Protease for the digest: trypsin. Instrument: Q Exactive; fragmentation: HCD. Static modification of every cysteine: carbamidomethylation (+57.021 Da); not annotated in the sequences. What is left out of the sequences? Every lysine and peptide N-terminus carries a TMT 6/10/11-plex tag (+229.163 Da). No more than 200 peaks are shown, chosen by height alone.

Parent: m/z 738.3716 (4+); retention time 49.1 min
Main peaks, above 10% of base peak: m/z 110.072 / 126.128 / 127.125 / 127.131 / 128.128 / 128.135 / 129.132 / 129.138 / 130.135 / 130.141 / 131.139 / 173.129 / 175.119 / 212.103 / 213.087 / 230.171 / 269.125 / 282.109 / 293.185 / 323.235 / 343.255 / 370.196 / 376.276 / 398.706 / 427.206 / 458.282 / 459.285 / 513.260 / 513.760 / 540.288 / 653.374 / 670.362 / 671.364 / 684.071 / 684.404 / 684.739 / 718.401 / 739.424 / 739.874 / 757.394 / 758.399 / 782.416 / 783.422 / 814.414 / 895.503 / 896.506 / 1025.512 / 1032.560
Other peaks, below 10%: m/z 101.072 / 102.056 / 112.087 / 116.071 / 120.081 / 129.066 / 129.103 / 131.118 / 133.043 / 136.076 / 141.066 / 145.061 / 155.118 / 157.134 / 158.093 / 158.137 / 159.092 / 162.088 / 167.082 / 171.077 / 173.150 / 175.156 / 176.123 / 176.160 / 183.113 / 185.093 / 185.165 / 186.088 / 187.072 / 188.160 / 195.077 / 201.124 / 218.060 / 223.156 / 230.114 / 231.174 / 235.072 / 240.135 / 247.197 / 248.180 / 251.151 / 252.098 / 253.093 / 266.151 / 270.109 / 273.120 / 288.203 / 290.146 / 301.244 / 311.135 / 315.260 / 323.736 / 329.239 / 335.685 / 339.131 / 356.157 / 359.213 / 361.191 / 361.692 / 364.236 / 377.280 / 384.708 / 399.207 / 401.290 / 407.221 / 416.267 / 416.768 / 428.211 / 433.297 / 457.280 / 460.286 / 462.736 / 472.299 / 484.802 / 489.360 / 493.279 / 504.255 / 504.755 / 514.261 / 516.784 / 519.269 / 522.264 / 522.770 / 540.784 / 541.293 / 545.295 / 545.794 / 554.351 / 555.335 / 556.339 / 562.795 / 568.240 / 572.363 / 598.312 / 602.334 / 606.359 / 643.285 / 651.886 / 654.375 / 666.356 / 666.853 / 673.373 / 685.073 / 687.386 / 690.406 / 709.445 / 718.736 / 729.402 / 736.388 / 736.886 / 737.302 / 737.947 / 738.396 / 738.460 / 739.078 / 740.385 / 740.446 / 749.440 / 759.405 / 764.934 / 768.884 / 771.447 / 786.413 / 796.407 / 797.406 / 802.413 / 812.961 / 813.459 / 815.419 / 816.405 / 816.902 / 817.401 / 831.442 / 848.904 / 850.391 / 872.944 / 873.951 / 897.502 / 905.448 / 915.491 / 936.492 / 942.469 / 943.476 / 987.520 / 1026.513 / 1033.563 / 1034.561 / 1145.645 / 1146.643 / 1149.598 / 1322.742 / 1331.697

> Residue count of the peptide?
24 residues in total.

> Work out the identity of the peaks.
y1 at 175.119, y2 at 290.146, y3 at 427.206, y4 at 540.288, y5 at 653.374, y6 at 782.416, y7 at 895.503, y8 at 1032.560, y8²⁺ at 516.784, y9 at 1145.645, y11 at 1331.697, y11²⁺ at 666.356, b1 at 343.255, b2 at 458.282, b3 at 555.335, b4 at 670.362, b5 at 757.394, b6 at 814.414, b7 at 942.469, y1-NH3 at 158.093, y2-NH3 at 273.120, b6-H2O at 796.407, b8-H2O at 1025.512, a1 at 315.260, a5 at 729.402, int SG at 145.061, int TV-CO at 173.129, int TV-H2O at 183.113, int DP-CO at 185.093, int GQ at 186.088, int GE at 187.072, int TV at 201.124, int QT-H2O at 212.103, int DP at 213.087, int CG at 218.060, int LH-CO at 223.156, int QT at 230.114, int LH at 251.151, int HD at 253.093, int LHI at 364.236, int ELHI at 493.279, immonium Q at 101.072, immonium E at 102.056, immonium H at 110.072, immonium R-NH3 at 112.087, immonium C(cam) at 133.043, intact tag at 230.171, tag reporter at 126.128, tag reporter at 127.125, tag reporter at 127.131, tag reporter at 128.128, tag reporter at 128.135, tag reporter at 129.132, tag reporter at 129.138, tag reporter at 130.135, tag reporter at 130.141, tag reporter at 131.139, y1 isotope at 176.123, intact tag isotope at 231.174, y3 isotope at 428.211, b2 isotope at 459.285, b2 2nd isotope at 460.286, y4 isotope at 541.293, b3 isotope at 556.339, y5 isotope at 654.375, y11²⁺ isotope at 666.853, b4 isotope at 671.364, b5 isotope at 758.399, b5 2nd isotope at 759.405, y6 isotope at 783.422, b6-H2O isotope at 797.406, b6 isotope at 815.419, y7 isotope at 896.506, y7 2nd isotope at 897.502, b7 isotope at 943.476, b8-H2O isotope at 1026.513, y8 isotope at 1033.563, y8 2nd isotope at 1034.561, y9 isotope at 1146.643

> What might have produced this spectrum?
LDPDSGQTVLCGM(ox)GELHIEIIHDR - almost certain, 99%

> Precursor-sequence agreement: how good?
Using the theoretical m/z of 738.3705, one obtains an error of +1.5 ppm.